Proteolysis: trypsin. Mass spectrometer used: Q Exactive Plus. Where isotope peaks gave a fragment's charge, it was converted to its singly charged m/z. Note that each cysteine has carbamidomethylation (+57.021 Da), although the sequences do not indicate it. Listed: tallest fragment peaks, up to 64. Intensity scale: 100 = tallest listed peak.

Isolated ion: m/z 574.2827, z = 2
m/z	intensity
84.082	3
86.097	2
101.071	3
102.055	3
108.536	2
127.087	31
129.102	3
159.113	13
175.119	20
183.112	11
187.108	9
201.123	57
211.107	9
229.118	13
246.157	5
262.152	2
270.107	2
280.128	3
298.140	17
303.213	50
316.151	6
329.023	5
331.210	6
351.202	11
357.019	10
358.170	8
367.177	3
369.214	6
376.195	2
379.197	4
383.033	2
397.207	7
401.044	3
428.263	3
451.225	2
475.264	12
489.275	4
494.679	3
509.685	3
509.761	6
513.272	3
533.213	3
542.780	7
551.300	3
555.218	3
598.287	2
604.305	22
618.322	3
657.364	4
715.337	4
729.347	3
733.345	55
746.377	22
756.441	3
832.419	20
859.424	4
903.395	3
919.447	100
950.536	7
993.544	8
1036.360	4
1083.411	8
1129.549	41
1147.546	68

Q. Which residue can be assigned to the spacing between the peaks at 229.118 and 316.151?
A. Gap: 87.033 | Match: serine (S) | Residue mass: 87.032

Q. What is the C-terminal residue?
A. The residue is arginine (R).

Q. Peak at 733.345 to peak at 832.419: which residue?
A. A difference of 99.074 is observed; it matches valine (V), residue mass 99.068.

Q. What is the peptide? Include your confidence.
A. EVSVEEGDKR (secure)

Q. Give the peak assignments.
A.
m/z 84.08: imm K-NH3
m/z 102.06: a1
m/z 159.11: internal VS-CO
m/z 175.12: y1
m/z 187.11: internal VS
m/z 201.12: a2
m/z 211.11: b2-H2O
m/z 229.12: b2
m/z 298.14: b3-H2O
m/z 303.21: y2
m/z 316.15: b3
m/z 358.17: y6-H2O²⁺
m/z 367.18: y6²⁺
m/z 397.21: b4-H2O
m/z 451.23: y8-H2O²⁺
m/z 475.26: y4
m/z 509.76: y9²⁺
m/z 604.31: y5
m/z 715.34: y6-H2O
m/z 733.35: y6
m/z 832.42: y7
m/z 919.45: y8